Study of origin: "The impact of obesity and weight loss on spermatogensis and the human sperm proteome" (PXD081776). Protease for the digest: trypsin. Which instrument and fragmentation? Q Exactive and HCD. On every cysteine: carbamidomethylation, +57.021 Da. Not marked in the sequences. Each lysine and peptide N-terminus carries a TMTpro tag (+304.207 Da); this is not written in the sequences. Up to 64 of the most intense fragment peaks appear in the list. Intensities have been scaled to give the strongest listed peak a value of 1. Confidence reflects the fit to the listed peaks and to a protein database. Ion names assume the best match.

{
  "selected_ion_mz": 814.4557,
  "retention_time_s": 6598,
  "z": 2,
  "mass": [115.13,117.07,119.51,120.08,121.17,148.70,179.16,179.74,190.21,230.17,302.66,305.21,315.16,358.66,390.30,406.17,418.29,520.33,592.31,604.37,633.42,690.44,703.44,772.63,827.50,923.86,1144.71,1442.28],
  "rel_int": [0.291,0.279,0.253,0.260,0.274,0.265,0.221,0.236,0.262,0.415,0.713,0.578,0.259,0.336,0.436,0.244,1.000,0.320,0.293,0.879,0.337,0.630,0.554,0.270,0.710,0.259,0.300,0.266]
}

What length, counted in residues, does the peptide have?
It contains 8 residues.

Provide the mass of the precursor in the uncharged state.
1626.897 Da, from (m/z − 1.00728) × 2.

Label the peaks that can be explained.
b1 +L	418.29
b2 +W	604.37
b3 +V	703.44
y2-H3PO4	520.33
y3-H3PO4	633.42
y4-H3PO4	690.44
y5-H3PO4	827.50
a1	390.30

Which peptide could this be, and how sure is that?
LWVHGLS(+79.97)K
Estimated confidence: 0.99

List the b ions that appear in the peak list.
b1, b2 and b3.

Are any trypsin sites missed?
None present.